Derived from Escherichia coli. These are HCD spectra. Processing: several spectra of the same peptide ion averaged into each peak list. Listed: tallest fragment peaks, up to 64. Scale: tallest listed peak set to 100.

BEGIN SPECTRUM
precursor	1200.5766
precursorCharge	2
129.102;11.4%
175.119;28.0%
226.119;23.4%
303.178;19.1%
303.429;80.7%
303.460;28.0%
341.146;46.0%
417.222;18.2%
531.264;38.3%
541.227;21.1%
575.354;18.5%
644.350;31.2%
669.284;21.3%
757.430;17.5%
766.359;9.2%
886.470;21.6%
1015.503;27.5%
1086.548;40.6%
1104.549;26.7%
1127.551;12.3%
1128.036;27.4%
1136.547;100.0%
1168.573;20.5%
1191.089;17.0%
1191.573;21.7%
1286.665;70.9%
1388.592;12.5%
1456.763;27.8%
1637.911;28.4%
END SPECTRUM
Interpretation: GAPQDAEQM[Oxidation]GISLAEELLNNGAR (almost certain)
Modified residues: oxidation on M9; Molecular formula: C98H162N30O38S; Calculated monoisotopic mass: 2399.1387 Da; Share of listed intensity explained: 76%; Species: Escherichia coli
Fragment annotation: 1136.547 is y21(2+); 1286.665 is y12; 341.146 is internal PQD; 1086.548 is y10; 531.264 is y5; 644.350 is y6; 175.119 is y1; 1456.763 is y14; 1015.503 is y9; 1128.036 is y21-NH3(2+); 1104.549 is y21-CH4SO(2+); 226.119 is b3; 1191.573 is precursor-H2O(2+); 886.470 is y8; 669.284 is b7; 541.227 is internal PQDAE; 1168.573 is precursor-CH4SO(2+); 303.178 is y3; 417.222 is y4; 757.430 is y7; 1127.551 is y21-H2O(2+)